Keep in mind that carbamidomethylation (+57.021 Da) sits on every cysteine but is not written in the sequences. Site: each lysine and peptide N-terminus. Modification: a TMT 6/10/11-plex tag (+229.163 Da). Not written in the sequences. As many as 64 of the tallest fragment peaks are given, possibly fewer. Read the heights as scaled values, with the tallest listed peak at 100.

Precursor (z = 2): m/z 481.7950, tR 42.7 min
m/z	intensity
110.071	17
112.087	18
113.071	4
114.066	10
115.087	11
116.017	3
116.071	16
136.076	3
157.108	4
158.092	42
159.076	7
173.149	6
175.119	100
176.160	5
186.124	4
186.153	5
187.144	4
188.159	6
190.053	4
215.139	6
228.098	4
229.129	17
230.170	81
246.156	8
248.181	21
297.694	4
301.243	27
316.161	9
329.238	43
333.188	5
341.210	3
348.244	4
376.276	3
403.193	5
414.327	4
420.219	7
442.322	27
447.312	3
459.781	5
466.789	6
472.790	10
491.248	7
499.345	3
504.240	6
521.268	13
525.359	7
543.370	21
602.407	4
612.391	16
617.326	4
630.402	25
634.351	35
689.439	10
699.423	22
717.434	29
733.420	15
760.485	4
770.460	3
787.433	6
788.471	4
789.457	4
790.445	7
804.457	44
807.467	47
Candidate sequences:
  VTLSSAR, 0.70
  TVLSSAR, 0.05
The order of two neighbouring residues is in doubt.
Labelled peaks, assuming the first: 112.087 = imm. R-NH3, 157.108 = y(1)-H2O, 158.092 = y(1)-NH3, 159.076 = int. SA, 175.119 = y(1), 187.144 = int. TL-CO, 215.139 = int. TL, 229.129 = y(2)-NH3, 230.170 = whole tag, 246.156 = y(2), 301.243 = a(1), 316.161 = y(3)-NH3, 329.238 = b(1), 333.188 = y(3), 403.193 = y(4)-NH3, 420.219 = y(4), 472.790 = precursor-H2O++, 525.359 = b(3)-H2O, 543.370 = b(3), 602.407 = a(4), 612.391 = b(4)-H2O, 617.326 = y(6)-NH3, 630.402 = b(4), 634.351 = y(6), 689.439 = a(5), 699.423 = b(5)-H2O, 717.434 = b(5), 770.460 = b(6)-H2O, 788.471 = b(6)

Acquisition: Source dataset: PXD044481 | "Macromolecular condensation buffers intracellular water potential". The biological source of the sample is Mus musculus. Experimental condition: material: primary lung fibroblasts; tmt channels: control, hypoosmotic, hyperosmotic, low temperature, high temperature (duplicates) mixed in one run. enzyme=trypsin. Data were collected with HCD fragmentation on Q Exactive.